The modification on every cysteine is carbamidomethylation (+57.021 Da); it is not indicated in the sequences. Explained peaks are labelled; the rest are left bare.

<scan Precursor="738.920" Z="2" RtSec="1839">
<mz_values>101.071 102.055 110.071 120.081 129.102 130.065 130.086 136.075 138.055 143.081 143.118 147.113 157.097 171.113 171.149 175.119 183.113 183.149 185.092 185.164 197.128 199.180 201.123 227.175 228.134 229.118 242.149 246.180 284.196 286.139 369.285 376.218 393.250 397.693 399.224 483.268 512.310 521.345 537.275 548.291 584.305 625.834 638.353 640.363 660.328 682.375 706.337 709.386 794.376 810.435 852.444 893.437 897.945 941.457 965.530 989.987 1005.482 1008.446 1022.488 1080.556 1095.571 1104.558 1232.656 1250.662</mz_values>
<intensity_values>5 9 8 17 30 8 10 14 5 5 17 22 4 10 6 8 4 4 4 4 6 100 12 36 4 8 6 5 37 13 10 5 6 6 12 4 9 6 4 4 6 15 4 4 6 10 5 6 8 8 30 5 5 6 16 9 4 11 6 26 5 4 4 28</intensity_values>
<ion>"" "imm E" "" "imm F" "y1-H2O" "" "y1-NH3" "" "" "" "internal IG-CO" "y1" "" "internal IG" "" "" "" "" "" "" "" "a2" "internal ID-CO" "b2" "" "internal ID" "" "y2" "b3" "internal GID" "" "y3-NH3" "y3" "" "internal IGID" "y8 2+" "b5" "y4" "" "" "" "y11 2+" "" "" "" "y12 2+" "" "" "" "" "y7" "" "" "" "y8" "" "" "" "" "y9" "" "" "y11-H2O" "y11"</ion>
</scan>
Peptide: IIGIDIN[Deamidated]SEKFVK - 0.99
PTMs: deamidation on N7
Formula: C68H113N15O21
Calculated mass: 1475.8235 Da
Intensity explained: 69%
Source protein: All-trans-retinol dehydrogenase [NAD(+)] ADH4 (ADH4, P08319)
Position in protein: 225-237
Measured neutral mass: 1475.825 Da
Order taken from the database: N7-E9

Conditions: Sample origin: Homo sapiens. The protein sample was treated with trypsin for digestion. Fragmentation was done with HCD.